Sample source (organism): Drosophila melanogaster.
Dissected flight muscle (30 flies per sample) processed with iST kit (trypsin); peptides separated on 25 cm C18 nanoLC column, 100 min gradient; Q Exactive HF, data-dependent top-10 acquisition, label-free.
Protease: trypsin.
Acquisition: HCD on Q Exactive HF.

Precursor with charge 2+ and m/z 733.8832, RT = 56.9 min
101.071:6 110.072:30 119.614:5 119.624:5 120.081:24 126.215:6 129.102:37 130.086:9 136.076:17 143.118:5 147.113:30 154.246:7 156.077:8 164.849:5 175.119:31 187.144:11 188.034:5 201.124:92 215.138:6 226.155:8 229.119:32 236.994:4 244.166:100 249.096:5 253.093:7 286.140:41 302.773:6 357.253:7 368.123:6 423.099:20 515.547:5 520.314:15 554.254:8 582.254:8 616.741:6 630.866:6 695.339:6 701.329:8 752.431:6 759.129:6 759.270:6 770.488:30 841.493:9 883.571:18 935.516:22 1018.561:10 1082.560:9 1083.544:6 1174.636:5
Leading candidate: DIGVM(ox)TNSIYIPK 99%
Modifications: oxidation on M5; Molecular formula: C65H107N15O21S; Error: +2.2 ppm; From protein: V-type proton ATPase catalytic subunit A isoform 1 (Vha68-1, P48602); Location: 106-118; Protein's organism: Drosophila melanogaster; Residues the ladder does not order: D1-I2, T6-I9
Assigned peaks:
- 244.166: y2
- 201.124: a2
- 286.140: b3
- 129.102: y1-H2O
- 229.119: b2
- 147.113: y1
- 935.516: y8
- 136.076: Imm-Y
- 520.314: y4
- 1018.561: y9-CH4SO
- 1082.560: y9
- 130.086: y1-NH3
- 226.155: y2-H2O
- 357.253: y3